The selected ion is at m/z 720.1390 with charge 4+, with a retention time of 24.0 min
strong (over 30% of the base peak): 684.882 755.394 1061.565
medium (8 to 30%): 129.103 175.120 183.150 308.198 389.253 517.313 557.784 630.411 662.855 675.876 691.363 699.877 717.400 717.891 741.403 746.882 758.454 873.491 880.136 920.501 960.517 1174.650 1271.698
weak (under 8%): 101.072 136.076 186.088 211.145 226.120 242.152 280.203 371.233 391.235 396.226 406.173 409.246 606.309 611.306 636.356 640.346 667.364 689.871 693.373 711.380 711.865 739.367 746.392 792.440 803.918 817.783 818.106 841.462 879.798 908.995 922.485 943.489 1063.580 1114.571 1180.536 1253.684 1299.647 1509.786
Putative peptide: KLEGSDKPQMPIGQPPLTSDQIQTIR 99%
Molecular formula: C124H209N35O41S
Calculated mass: 2876.5066 Da
Mass error: +7.0 ppm
Explained intensity: 73%
Backbone bonds with an ion: 15 of 25
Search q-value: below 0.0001
From protein: Cytochrome b6 (DEACI_0719, A0A8S0X3G3)
Protein's organism: Acididesulfobacillus acetoxydans
Precursor neutral mass: 2876.527 Da
Matched peaks: {"101.072": "Imm-Q", "175.120": "y1", "183.150": "int. PI-CO", "186.088": "int. GQ", "211.145": "int. PI", "226.120": "int. PQ", "242.152": "int. QI", "308.198": "int. PPL", "371.233": "b3", "389.253": "y3", "396.226": "int. PIGQ", "409.246": "int. PPLT", "517.313": "y4", "557.784": "b10++", "606.309": "b11++", "611.306": "int. PPLTSD", "636.356": "y11++", "662.855": "b12++", "675.876": "y12-H2O++", "684.882": "y12++", "691.363": "b13++", "746.392": "b14-H2O++", "746.882": "b14-NH3++", "755.394": "b14++", "758.454": "y6", "803.918": "b15++", "873.491": "y7", "908.995": "b17++", "943.489": "y8-NH3", "960.517": "y8", "1061.565": "y9", "1114.571": "b10", "1174.650": "y10", "1253.684": "y11-H2O", "1271.698": "y11", "1509.786": "b14"}

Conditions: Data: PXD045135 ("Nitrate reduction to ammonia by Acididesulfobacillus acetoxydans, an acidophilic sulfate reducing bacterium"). The sample was taken from Acididesulfobacillus acetoxydans. Sample conditions: strain: DSM 29876; material: cells; medium: anoxic basal medium with glycerol and yeast extract; time: mid-exponential phase; treatment: nitrate as electron acceptor (20 mM nitrate). The protease used was trypsin. Instrument used: Orbitrap Exploris 480. Fragmentation used: HCD.